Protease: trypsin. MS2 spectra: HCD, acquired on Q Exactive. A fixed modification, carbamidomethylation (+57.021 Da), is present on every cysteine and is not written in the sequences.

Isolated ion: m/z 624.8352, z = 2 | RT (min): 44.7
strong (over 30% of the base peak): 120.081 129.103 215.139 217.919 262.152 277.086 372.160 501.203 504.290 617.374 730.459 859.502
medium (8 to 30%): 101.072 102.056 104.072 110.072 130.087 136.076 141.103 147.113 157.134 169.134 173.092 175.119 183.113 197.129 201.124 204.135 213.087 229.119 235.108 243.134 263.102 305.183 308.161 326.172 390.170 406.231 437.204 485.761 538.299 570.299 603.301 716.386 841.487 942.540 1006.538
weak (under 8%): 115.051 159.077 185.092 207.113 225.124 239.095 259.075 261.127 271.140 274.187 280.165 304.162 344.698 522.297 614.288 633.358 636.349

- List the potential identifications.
  ELM(ox)ELLK(gg)SR [almost certain]

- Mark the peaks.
  102.056 -> a1, 175.119 -> y1, 215.139 -> a2, 225.124 -> b2-H2O, 243.134 -> b2, 259.075 -> internal M(ox)E-H2O, 261.127 -> internal LM(ox), 262.152 -> y2, 277.086 -> internal M(ox)E, 326.172 -> b3-CH4SO, 372.160 -> b3-H2O, 390.170 -> b3, 501.203 -> b4-H2O, 504.290 -> y3, 614.288 -> b5-H2O, 617.374 -> y4, 730.459 -> y5, 841.487 -> y6-H2O, 859.502 -> y6, 942.540 -> y7-CH4SO, 1006.538 -> y7

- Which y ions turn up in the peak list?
  y1, y2, y3, y4, y5, y6 and y7.

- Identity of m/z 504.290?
  Identity of m/z 504.290: y3 - the last 3 residues (KSR), charge 1+.

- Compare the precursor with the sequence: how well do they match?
  The error is +1.2 ppm, given a calculated m/z of 624.8345.